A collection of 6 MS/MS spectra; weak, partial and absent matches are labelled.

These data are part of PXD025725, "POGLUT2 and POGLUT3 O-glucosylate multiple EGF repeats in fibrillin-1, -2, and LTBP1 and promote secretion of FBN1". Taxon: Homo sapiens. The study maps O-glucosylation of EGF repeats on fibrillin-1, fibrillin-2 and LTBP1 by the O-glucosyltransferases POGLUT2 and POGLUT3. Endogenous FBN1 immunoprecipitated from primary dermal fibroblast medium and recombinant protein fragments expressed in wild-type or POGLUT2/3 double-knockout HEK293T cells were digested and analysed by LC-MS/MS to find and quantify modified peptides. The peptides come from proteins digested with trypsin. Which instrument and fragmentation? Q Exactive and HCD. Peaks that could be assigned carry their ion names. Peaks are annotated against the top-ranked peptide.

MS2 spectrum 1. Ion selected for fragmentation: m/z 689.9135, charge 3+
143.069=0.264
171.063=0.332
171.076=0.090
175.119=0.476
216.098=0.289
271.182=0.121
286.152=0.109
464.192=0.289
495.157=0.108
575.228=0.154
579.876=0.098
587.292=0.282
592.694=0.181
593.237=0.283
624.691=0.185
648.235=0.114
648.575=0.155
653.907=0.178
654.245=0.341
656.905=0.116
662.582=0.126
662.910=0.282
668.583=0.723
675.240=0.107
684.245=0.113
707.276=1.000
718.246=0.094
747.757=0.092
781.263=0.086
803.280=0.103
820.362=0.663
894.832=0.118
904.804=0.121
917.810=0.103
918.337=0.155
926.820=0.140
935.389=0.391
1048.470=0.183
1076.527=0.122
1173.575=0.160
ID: no confident match

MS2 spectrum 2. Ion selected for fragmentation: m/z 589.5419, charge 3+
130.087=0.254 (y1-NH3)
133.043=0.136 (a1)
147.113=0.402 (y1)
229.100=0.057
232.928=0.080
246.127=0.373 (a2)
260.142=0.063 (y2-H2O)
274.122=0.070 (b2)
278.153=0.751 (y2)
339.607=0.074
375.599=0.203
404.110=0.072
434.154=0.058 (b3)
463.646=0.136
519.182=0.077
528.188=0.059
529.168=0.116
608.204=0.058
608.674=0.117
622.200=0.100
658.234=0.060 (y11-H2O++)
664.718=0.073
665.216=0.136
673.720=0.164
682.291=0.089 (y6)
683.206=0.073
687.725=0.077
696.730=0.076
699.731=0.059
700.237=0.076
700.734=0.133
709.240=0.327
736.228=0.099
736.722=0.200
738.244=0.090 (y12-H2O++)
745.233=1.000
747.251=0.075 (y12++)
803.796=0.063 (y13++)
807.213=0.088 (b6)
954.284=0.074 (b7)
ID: C(+57.02)LC(+57.02)YDGFMASMDMK with a calcium ion in place of two protons (+37.947 Da); the site is not settled
Probability: 90%

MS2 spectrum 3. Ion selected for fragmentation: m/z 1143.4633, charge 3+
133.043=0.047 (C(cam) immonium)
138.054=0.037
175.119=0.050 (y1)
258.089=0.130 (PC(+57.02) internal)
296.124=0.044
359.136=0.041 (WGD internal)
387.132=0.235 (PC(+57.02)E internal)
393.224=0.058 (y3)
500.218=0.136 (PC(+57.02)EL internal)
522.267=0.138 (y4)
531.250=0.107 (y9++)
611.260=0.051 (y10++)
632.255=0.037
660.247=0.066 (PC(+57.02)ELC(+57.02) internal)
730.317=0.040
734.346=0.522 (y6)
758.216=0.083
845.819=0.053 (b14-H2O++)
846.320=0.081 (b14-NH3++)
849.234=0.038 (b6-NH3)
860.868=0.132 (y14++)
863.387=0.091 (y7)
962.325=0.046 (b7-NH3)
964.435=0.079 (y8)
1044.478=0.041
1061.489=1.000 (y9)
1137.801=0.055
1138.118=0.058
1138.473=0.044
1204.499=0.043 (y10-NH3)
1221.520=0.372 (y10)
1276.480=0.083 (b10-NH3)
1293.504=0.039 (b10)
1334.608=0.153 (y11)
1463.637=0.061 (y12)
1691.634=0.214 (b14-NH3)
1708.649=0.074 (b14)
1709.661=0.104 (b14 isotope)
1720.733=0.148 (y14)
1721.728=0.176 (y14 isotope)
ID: QE(+57.02)C(+57.02)C(+57.02)C(+57.02)ALKGEGWGDPC(+57.02)ELC(+57.02)PTEPDEAFR
Probability: 20%
Other contenders: (+57.02)-QEC(+57.02)C(+57.02)C(+57.02)ALKGEGWGDPC(+57.02)ELC(+57.02)PTEPDEAFR (prob. 10%)
Positional isomers that this scan does not fully resolve.

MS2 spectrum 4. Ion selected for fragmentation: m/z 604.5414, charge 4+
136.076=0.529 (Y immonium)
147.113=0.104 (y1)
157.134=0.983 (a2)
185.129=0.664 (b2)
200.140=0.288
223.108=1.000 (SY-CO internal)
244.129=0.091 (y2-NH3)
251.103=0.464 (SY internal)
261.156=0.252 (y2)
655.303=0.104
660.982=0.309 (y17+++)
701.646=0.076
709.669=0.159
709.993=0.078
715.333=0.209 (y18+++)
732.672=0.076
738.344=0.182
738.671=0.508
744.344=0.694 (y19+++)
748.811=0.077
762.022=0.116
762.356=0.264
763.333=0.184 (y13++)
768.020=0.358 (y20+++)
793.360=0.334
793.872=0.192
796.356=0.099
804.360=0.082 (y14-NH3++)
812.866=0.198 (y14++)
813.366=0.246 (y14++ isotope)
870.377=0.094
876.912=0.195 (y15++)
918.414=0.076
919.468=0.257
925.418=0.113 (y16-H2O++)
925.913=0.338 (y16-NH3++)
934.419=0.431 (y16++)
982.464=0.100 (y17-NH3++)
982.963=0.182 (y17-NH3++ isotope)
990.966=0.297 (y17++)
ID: LASYLDKVQALEEANNDLENK and a calcium ion in place of two protons (+37.947 Da), position not fixed by the fragments
Probability: 90%

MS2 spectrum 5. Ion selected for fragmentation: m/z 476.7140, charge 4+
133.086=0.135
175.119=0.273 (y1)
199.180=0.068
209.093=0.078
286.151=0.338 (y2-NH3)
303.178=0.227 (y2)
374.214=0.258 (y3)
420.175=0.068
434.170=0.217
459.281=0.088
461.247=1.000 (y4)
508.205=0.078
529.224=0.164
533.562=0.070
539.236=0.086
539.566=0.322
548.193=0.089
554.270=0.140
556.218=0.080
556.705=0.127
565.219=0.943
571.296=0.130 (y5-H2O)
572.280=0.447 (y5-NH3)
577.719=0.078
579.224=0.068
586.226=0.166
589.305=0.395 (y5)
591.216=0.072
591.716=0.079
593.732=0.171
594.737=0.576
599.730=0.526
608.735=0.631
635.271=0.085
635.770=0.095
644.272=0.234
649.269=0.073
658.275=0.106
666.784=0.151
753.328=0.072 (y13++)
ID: NGVQAMVEFDSVQSAQR with a calcium ion in place of two protons (+37.947 Da); the site is not settled
Probability: 40%

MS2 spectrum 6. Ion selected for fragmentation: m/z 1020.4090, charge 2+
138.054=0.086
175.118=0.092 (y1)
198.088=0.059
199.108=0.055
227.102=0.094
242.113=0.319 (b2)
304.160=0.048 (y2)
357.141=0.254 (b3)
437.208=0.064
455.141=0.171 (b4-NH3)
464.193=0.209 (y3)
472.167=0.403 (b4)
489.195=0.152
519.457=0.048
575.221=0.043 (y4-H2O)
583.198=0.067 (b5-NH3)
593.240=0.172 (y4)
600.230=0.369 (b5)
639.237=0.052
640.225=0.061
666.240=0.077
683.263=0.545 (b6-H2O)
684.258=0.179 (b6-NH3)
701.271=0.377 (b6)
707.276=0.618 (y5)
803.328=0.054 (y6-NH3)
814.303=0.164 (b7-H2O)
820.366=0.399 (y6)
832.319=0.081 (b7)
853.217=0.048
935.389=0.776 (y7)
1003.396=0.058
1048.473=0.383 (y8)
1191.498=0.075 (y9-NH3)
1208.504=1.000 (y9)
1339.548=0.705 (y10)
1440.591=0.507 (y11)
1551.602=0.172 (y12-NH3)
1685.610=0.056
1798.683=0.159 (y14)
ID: (+26.02)-TNDDQTMC(+57.02)LDINEC(+57.02)ER
Probability: 85%